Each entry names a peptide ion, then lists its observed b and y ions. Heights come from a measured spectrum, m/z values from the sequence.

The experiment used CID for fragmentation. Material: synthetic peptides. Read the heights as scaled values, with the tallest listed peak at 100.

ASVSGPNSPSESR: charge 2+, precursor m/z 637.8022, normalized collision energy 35
1203.560: 1 y12
1116.528: 1 y11
1100.485: 3 b12
1017.460: 56 y10
1013.453: 10 b11
930.428: 93 y9
884.411: 1 b10
873.406: 100 y8
797.379: 1 b9
776.353: 4 y7
700.326: 16 b8
662.310: 24 y6
613.294: 9 b7
602.284: 6 y12²⁺
575.278: 64 y5
558.768: 63 y11²⁺
509.233: 74 y10²⁺
499.251: 1 b6
478.226: 3 y4
465.717: 15 y9²⁺
437.207: 15 y8²⁺
402.198: 8 b5
391.194: 3 y3
345.177: 18 b4
262.151: 11 y2
258.145: 3 b3

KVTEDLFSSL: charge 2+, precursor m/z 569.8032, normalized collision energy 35
1010.504: 1 y9
1007.504: 43 b9
920.472: 62 b8
911.436: 11 y8
833.440: 100 b7
810.388: 6 y7
686.372: 56 b6
681.345: 11 y6
573.288: 1 b5
504.256: 10 b9²⁺
460.740: 3 b8²⁺
458.261: 14 b4
453.234: 37 y4
417.224: 8 b7²⁺
329.218: 5 b3
306.166: 33 y3
287.148: 1 b5²⁺
228.171: 3 b2
219.134: 26 y2

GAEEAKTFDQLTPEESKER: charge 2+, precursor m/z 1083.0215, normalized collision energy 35
1990.924: 3 b18
1907.935: 1 y16
1861.881: 2 b17
1778.892: 2 y15
1733.786: 1 b16
1707.855: 5 y14
1646.754: 6 b15
1579.760: 40 y13
1517.712: 5 b14
1478.712: 30 y12
1388.669: 1 b13
1331.644: 30 y11
1291.616: 22 b12
1216.617: 74 y10
1190.569: 11 b11
1088.558: 10 y9
1054.511: 1 y18²⁺
1018.992: 5 y17²⁺
995.966: 1 b18²⁺
975.474: 48 y8
954.471: 11 y16²⁺
949.426: 54 b9
931.444: 13 b17²⁺
889.950: 20 y15²⁺
874.427: 100 y7
854.431: 10 y14²⁺
834.399: 10 b8
790.384: 2 y13²⁺
777.374: 2 y6
759.360: 1 b14²⁺
739.860: 1 y12²⁺
694.838: 1 b13²⁺
687.331: 10 b7
666.326: 1 y11²⁺
648.331: 11 y5
646.312: 1 b12²⁺
586.283: 5 b6
539.246: 1 b10²⁺
519.289: 13 y4
475.217: 1 b9²⁺
458.188: 7 b5
432.257: 1 y3
387.151: 1 b4
304.162: 1 y2

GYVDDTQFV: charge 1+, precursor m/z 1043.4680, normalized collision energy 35
986.447: 1 y8
926.389: 100 b8
823.383: 6 y7
779.321: 45 b7
724.315: 4 y6
651.262: 17 b6
609.288: 1 y5
550.214: 7 b5
494.261: 3 y4
435.187: 2 b4
393.213: 3 y3
320.160: 1 b3

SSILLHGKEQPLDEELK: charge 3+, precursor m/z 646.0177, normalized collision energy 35
1418.764: 1 b13
1303.737: 1 b12
1285.663: 2 y11
1228.642: 1 y10
1190.653: 1 b11
1100.547: 5 y9
1093.600: 9 b10
971.504: 3 y8
965.541: 2 b9
925.007: 2 y16²⁺
895.470: 12 b16²⁺
881.491: 18 y15²⁺
843.446: 60 y7
838.928: 52 b15²⁺
836.499: 5 b8
824.949: 52 y14²⁺
774.407: 7 b14²⁺
768.407: 58 y13²⁺
746.393: 6 y6
711.865: 100 y12²⁺
709.886: 20 b13²⁺
708.404: 2 b7
652.372: 3 b12²⁺
651.382: 5 b6
643.335: 1 y11²⁺
633.309: 11 y5
614.825: 5 y10²⁺
595.830: 3 b11²⁺
550.777: 18 y9²⁺
547.304: 21 b10²⁺
518.282: 15 y4
514.324: 6 b5
486.256: 3 y8²⁺
483.274: 3 b9²⁺
422.227: 20 y7²⁺
418.753: 1 b8²⁺
401.239: 9 b4
389.239: 2 y3
326.195: 2 b6²⁺
288.155: 7 b3
260.197: 14 y2
195.123: 1 y3²⁺

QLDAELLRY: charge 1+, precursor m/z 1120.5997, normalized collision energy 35
992.541: 1 y8
939.526: 23 b8
879.457: 10 y7
783.425: 1 b7
764.430: 100 y6
693.393: 1 y5
670.341: 2 b6
564.350: 14 y4
557.257: 1 b5
451.266: 1 y3
428.214: 1 b4
357.177: 1 b3
338.182: 1 y2

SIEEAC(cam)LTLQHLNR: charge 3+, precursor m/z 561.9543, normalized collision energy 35
1395.694: 1 b12
1282.610: 1 b11
1017.492: 1 b9
994.579: 1 y8
904.408: 1 b8
881.495: 1 y7
798.912: 1 y13²⁺
780.448: 1 y6
755.372: 1 b13²⁺
742.370: 100 y12²⁺
698.350: 1 b12²⁺
690.276: 1 b6
677.848: 17 y11²⁺
667.363: 1 y5
641.808: 1 b11²⁺
613.327: 9 y10²⁺
577.809: 8 y9²⁺
539.305: 2 y4
530.246: 2 b5
497.793: 4 y8²⁺
459.209: 2 b4
441.251: 4 y7²⁺
402.246: 1 y3
390.727: 3 y6²⁺
334.185: 1 y5²⁺
330.166: 2 b3
289.162: 1 y2
270.156: 1 y4²⁺
201.123: 6 b2
175.119: 1 y1

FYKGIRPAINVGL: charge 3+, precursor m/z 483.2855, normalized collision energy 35
1046.615: 1 b9
765.441: 1 b6
683.409: 1 y7
658.877: 100 b12²⁺
630.367: 65 b11²⁺
609.340: 1 b5
580.832: 15 b10²⁺
523.811: 4 b9²⁺
515.319: 1 y5
467.269: 1 b8²⁺
439.234: 1 b3
431.750: 1 b7²⁺
402.235: 1 y4
383.224: 1 b6²⁺
311.139: 1 b2
288.192: 3 y3
189.123: 11 y2

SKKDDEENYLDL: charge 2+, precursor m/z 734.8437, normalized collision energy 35
1337.586: 1 b11
1253.553: 4 y10
1222.559: 9 b10
1125.458: 1 y9
1109.475: 11 b9
1010.431: 1 y8
946.411: 7 b8
895.404: 3 y7
832.368: 8 b7
766.362: 2 y6
703.326: 7 b6
691.328: 1 y11²⁺
669.296: 100 b11²⁺
637.319: 2 y5
627.280: 1 y10²⁺
611.783: 32 b10²⁺
574.283: 10 b5
555.241: 6 b9²⁺
523.276: 2 y4
473.709: 1 b8²⁺
459.256: 2 b4
416.688: 1 b7²⁺
360.213: 2 y3
344.229: 1 b3
247.129: 2 y2
216.134: 1 b2

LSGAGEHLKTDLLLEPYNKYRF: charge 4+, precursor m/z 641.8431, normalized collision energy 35
1455.799: 1 y11
1448.811: 1 b14
1342.715: 1 y10
1335.727: 1 b13
1229.631: 1 y9
1222.643: 1 b12
1182.621: 1 y20²⁺
1118.592: 1 y18²⁺
1116.547: 1 y8
1109.559: 1 b11
1040.557: 1 b19²⁺
1025.560: 1 y16²⁺
994.532: 1 b10
987.505: 1 y7
957.030: 1 y15²⁺
919.488: 1 b17²⁺
900.488: 1 y14²⁺
893.484: 1 b9
890.452: 1 y6
836.441: 2 y13²⁺
800.429: 1 b21³⁺
789.430: 100 b15²⁺
788.750: 1 y20³⁺
785.917: 1 y12²⁺
769.743: 1 y19³⁺
765.389: 1 b8
748.395: 1 b20³⁺
746.064: 6 y18³⁺
728.403: 2 y11²⁺
727.389: 1 y5
727.056: 1 y17³⁺
724.909: 1 b14²⁺
694.041: 1 b19³⁺
684.042: 1 y16³⁺
671.861: 1 y10²⁺
668.367: 1 b13²⁺
652.305: 1 b7
651.342: 1 b18³⁺
615.319: 2 y9²⁺
613.346: 2 y4
613.328: 2 b17³⁺
611.825: 1 b12²⁺
600.661: 1 y14³⁺
558.777: 1 y8²⁺
557.963: 1 y13³⁺
555.283: 1 b11²⁺
515.246: 1 b6
485.251: 1 y3
448.243: 1 y10³⁺
447.246: 1 b9²⁺
445.914: 1 b13³⁺
445.730: 1 y6²⁺
386.203: 1 b5
383.198: 1 b8²⁺
372.854: 1 y8³⁺
370.524: 1 b11³⁺
364.198: 1 y5²⁺
332.182: 1 b10³⁺
329.182: 1 b4
322.187: 1 y2
307.176: 1 y4²⁺
298.500: 1 b9³⁺
297.489: 1 y6³⁺
258.145: 1 b3
243.134: 1 y5³⁺
243.129: 1 y3²⁺
201.123: 1 b2

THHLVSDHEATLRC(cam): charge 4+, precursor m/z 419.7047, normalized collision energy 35
1088.479: 1 y9
1001.447: 1 y8
886.420: 1 y7
790.384: 5 b7
787.878: 1 y13²⁺
749.381: 7 b13²⁺
749.361: 7 y6
719.349: 1 y12²⁺
675.357: 1 b6
671.331: 1 b12²⁺
650.819: 6 y11²⁺
620.318: 41 y5
614.789: 3 b11²⁺
594.277: 34 y10²⁺
588.325: 2 b5
564.265: 5 b10²⁺
549.281: 47 y4
544.743: 98 y9²⁺
528.747: 11 b9²⁺
525.588: 38 y13³⁺
501.227: 5 y8²⁺
499.923: 15 b13³⁺
489.257: 19 b4
479.902: 9 y12³⁺
464.225: 42 b8²⁺
448.234: 16 y3
443.714: 13 y7²⁺
434.215: 3 y11³⁺
410.195: 4 b11³⁺
396.521: 6 y10³⁺
395.696: 10 b7²⁺
376.512: 100 b10³⁺
375.184: 8 y6²⁺
363.498: 1 y9³⁺
352.833: 85 b9³⁺
338.182: 4 b6²⁺
335.150: 18 y2
334.487: 1 y8³⁺
309.819: 19 b8³⁺
296.145: 1 y7³⁺
294.666: 27 b5²⁺
275.144: 6 y4²⁺
264.133: 1 b7³⁺
245.132: 5 b4²⁺
239.114: 11 b2
225.791: 1 b6³⁺
224.620: 1 y3²⁺
188.590: 2 b3²⁺
179.048: 5 y1
168.078: 1 y2²⁺

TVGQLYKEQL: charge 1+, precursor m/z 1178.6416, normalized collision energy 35
1077.594: 2 y9
1047.547: 100 b9
978.525: 54 y8
921.504: 4 y7
919.488: 94 b8
793.445: 16 y6
790.446: 21 b7
680.361: 33 y5
662.351: 20 b6
517.298: 27 y4
499.287: 7 b5
389.203: 1 y3
386.203: 2 b4

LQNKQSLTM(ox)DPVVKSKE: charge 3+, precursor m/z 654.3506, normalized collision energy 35
1598.857: 1 b14
1477.757: 1 y13
1470.762: 1 b13
1371.694: 1 b12
1349.698: 1 y12
1262.666: 1 y11
1175.573: 28 b10
1149.582: 4 y10
1060.546: 4 b9
1048.534: 9 y9
924.480: 4 y16²⁺
913.510: 11 b8
907.496: 34 b16²⁺
901.499: 21 y8
860.451: 100 y15²⁺
843.448: 15 b15²⁺
812.462: 20 b7
803.429: 17 y14²⁺
799.932: 4 b14²⁺
786.472: 89 y7
739.382: 11 y13²⁺
735.885: 9 b13²⁺
699.378: 9 b6
689.419: 9 y6
686.350: 5 b12²⁺
675.353: 8 y12²⁺
631.837: 8 y11²⁺
612.346: 22 b5
590.351: 38 y5
588.290: 45 b10²⁺
575.295: 22 y10²⁺
530.776: 4 b9²⁺
524.771: 7 y9²⁺
491.282: 21 y4
484.288: 4 b4
457.259: 4 b8²⁺
451.253: 9 y8²⁺
406.735: 2 b7²⁺
393.740: 90 y7²⁺
363.187: 10 y3
356.193: 3 b3
350.193: 1 b6²⁺
345.213: 4 y6²⁺
295.679: 1 y5²⁺
276.155: 4 y2
246.145: 1 y4²⁺
242.150: 12 b2

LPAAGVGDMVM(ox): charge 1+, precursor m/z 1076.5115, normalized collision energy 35
963.427: 14 y10
911.466: 100 b10
866.375: 13 y9
812.397: 33 b9
795.338: 26 y8
724.300: 25 y7
681.357: 40 b8
667.279: 8 y6
568.211: 18 y5
566.330: 5 b7
511.189: 1 y4
509.308: 19 b6
410.240: 5 b5
396.162: 11 y3
353.218: 1 b4